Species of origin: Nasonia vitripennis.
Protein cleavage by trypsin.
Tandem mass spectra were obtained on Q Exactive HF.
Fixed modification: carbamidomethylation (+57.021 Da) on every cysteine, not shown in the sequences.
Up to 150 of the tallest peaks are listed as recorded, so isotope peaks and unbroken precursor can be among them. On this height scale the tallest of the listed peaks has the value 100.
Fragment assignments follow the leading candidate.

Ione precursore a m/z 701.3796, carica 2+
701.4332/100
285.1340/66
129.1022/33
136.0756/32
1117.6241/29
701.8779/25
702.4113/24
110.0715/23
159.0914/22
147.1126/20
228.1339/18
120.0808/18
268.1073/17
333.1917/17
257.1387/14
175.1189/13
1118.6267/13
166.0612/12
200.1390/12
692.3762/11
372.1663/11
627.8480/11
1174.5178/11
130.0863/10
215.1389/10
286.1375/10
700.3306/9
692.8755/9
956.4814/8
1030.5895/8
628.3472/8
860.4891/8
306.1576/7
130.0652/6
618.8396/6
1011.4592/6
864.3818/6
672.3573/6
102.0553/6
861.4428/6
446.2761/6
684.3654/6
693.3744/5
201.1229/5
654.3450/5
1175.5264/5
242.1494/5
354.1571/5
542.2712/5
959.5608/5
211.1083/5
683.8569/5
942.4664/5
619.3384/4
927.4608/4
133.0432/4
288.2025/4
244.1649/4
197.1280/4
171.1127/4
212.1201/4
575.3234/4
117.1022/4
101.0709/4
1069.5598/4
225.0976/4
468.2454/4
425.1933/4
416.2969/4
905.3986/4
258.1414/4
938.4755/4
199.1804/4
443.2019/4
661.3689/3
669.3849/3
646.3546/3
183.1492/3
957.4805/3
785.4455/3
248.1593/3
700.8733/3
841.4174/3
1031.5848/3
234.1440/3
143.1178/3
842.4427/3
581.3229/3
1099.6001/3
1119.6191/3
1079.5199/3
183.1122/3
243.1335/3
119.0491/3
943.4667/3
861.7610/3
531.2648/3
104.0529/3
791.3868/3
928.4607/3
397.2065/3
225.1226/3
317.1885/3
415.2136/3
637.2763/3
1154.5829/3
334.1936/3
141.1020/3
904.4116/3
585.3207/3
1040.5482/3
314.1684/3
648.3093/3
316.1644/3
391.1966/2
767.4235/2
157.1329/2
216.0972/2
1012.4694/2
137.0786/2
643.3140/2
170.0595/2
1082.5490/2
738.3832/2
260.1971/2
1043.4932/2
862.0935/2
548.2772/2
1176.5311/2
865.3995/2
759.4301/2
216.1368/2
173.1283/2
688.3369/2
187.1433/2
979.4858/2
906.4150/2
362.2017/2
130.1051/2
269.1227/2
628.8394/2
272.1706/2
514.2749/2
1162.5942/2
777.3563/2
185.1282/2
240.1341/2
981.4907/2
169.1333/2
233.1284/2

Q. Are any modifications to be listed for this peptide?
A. No modification to report.

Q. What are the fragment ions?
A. 147.1126 y1 +K, 333.1917 y2 +W, 446.2761 y3 +I, 575.3234 y4 +E, 646.3546 y5 +A, 860.4891 y7 +TL, 959.5608 y8 +V, 1030.5895 y9 +A, 1117.6241 y10 +S, 627.8480 y11^2 +H, 285.1340 b2 +FH, 372.1663 b3 +S, 443.2019 b4 +A, 542.2712 b5 +V, 643.3140 b6 +T, 956.4814 b9 +LAE, 1069.5598 b10 +I, 129.1022 y1-18, 130.0863 y1-17, 316.1644 y2-17, 618.8396 y11-18^2, 354.1571 b3-18, 425.1933 b4-18, 938.4755 b9-18, 257.1387 a2, 514.2749 a5, 692.3762 prec-18^2, 143.1178 int. AV-28, 157.1329 int. LA-28, 171.1127 int. AV, 173.1283 int. VT-28, 183.1122 int. VT-18, 185.1282 int. LA, 187.1433 int. TL-28, 197.1280 int. TL-18, 201.1229 int. VT, 215.1389 int. TL, 225.0976 int. HS, 225.1226 int. EI-18, 243.1335 int. EI, 314.1684 int. LAE, 102.0553 imm E, 110.0715 imm H, 120.0808 imm F, 159.0914 imm W, 130.1051 y1-18 13C, 258.1414 a2 13C, 286.1375 b2 13C, 334.1936 y2 13C, 619.3384 y11-18^2 13C, 628.3472 y11^2 13C, 692.8755 prec-18^2 13C, 693.3744 prec-18^2 13C2, 957.4805 b9 13C, 1031.5848 y9 13C, 1118.6267 y10 13C

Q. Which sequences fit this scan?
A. FHSAVTLAEIWK
Confidence in the match: very high

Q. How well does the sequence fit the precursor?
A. We calculate m/z 701.3799, so the error is -0.4 ppm.

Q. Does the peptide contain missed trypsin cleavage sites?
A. No, none.